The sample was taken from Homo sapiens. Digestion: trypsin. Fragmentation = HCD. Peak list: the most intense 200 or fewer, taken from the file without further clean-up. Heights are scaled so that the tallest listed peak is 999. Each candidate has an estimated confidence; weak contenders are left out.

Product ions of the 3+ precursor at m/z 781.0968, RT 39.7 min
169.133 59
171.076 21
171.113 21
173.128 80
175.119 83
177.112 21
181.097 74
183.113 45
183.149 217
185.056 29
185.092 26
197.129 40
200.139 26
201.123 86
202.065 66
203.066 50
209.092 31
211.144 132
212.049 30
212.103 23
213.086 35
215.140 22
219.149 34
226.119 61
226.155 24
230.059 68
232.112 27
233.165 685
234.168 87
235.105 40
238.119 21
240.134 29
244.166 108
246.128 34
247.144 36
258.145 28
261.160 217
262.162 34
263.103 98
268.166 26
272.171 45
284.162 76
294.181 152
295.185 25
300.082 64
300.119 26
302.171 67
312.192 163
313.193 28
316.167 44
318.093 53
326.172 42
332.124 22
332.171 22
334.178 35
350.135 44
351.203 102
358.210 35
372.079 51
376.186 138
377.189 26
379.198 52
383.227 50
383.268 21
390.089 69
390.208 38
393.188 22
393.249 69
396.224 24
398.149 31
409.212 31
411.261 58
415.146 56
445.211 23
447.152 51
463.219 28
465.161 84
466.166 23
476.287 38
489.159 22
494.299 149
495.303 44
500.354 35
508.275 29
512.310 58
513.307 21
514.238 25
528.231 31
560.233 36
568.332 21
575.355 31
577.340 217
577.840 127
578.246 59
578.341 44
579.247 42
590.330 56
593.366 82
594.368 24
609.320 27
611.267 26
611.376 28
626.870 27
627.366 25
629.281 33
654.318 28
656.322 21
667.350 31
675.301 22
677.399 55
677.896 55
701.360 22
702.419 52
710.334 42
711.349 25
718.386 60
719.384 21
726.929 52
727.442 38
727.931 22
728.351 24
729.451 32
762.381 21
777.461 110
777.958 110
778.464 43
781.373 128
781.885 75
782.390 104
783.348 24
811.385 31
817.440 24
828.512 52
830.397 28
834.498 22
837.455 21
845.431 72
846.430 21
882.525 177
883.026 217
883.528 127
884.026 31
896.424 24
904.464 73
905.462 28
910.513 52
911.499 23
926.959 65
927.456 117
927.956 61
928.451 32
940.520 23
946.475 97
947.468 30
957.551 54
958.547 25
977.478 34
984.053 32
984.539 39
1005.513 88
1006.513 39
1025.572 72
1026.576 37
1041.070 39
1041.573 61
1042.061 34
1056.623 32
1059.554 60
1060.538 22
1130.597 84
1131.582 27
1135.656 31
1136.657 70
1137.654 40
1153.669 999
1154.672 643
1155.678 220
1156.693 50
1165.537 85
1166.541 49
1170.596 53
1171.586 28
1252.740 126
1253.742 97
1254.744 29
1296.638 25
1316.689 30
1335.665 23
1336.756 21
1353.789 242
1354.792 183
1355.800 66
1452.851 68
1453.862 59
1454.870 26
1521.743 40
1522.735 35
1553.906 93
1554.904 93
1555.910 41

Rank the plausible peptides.
1. LFDSDPITVTVPVEVSRKNPK, 99%

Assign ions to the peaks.
internal VP-CO 169.13
internal TV-CO 173.13
internal TV-H2O 183.11
internal PI-CO 183.15
internal DS-H2O 185.06
internal DP-CO 185.09
internal VP 197.13
internal TV 201.12
internal DS 203.07
internal PI 211.14
internal NP 212.10
internal DP 213.09
internal IT 215.14
y2-H2O 226.16
a2 233.17
a2 isotope 234.17
y2 244.17
b2 261.16
b2 isotope 262.16
internal FD 263.10
internal TVT-H2O 284.16
internal PIT-H2O 294.18
internal PIT-H2O isotope 295.19
internal DSD-H2O 300.08
internal SDP 300.12
internal TVT 302.17
internal PIT 312.19
internal PIT isotope 313.19
internal DSD 318.09
internal DPI 326.17
internal FDS-H2O 332.12
internal FDS 350.14
y3 358.21
b3 376.19
b3 isotope 377.19
internal PITV 411.26
internal DSDP 415.15
b4-H2O 445.21
b4 463.22
internal FDSD 465.16
internal FDSD isotope 466.17
internal PITVT 512.31
b5-H2O 560.23
y10-H2O 2+ 568.33
y10 2+ 577.34
y10 2+ isotope 577.84
b5 578.25
y10 2+ 2nd isotope 578.34
b5 isotope 579.25
internal PITVTV 611.38
y11 2+ 626.87
y11 2+ isotope 627.37
b6 675.30
y12 2+ 677.40
y12 2+ isotope 677.90
y13 2+ 726.93
y6 729.45
y14 2+ 777.46
y14 2+ isotope 777.96
y14 2+ 2nd isotope 778.46
y7 828.51
y16 2+ 882.53
y16 2+ isotope 883.03
y16 2+ 2nd isotope 883.53
y16 2+ 3rd isotope 884.03
y8-NH3 940.52
y8 957.55
y8 isotope 958.55
y19 2+ 1041.07
y19 2+ isotope 1041.57
y9 1056.62
y10-H2O 1135.66
y10-NH3 1136.66
y10-NH3 isotope 1137.65
y10 1153.67
y10 isotope 1154.67
y10 2nd isotope 1155.68
b11-H2O 1170.60
y11 1252.74
y11 isotope 1253.74
y11 2nd isotope 1254.74
y12-NH3 1336.76
y12 1353.79
y12 isotope 1354.79
y12 2nd isotope 1355.80
y13 1452.85
y13 isotope 1453.86
y13 2nd isotope 1454.87
y14 1553.91
y14 isotope 1554.90
y14 2nd isotope 1555.91

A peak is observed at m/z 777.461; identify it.
Ion y14 2+ is the peak at m/z 777.461: the last 14 residues (TVTVPVEVSRKNPK), charge 2+.

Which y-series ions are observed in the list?
y2, y3, y6, y7, y8, y9, y10, y11, y12, y13, y14, y16 and y19.

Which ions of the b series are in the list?
b2, b3, b4, b5 and b6.

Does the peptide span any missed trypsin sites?
Uncut after R17 and K18; total 2.